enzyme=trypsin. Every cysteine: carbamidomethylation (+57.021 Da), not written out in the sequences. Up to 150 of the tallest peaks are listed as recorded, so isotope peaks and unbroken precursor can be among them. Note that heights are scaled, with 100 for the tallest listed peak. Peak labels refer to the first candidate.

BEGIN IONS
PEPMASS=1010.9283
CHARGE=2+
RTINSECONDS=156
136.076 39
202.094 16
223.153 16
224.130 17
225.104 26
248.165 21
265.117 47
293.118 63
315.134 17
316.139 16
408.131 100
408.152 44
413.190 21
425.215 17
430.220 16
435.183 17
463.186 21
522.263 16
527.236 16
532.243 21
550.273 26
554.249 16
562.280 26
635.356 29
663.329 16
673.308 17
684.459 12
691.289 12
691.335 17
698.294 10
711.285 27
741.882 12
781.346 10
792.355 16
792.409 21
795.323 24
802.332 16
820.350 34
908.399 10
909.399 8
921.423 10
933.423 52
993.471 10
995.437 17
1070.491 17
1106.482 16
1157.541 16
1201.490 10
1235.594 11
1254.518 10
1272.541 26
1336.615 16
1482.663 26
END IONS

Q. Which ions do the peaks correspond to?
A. 248.165 y(2) +TK, 562.280 y(5) +GQE, 691.335 y(6) +E, 820.350 y(7) +E, 933.423 y(8) +L, 1070.491 y(9) +H, 1157.541 y(10) +S, 1272.541 y(11) +D, 1482.663 y(13) +PI, 741.882 y(13)^2+, 293.118 b(2) +YE, 408.131 b(3) +D, 1201.490 b(10), 673.308 y(6)-H2O, 802.332 y(7)-H2O, 527.236 y(9)-NH3^2+, 1254.518 y(11)-H2O, 265.117 a(2), 316.139 internal IDS, 413.190 internal PIDS, 663.329 internal PIDSHL, 136.076 imm Y

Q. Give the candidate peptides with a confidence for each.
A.
* YEDMPIDSHLEEGQETK: 99%

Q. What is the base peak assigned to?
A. mz=408.131; ion=b(3); description=the first 3 residues (YED), charge 1+

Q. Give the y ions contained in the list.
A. y2, y5, y6, y7, y8, y9, y10, y11 and y13.

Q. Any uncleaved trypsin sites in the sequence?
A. No site was missed.

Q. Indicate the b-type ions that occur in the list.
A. b2, b3 and b10.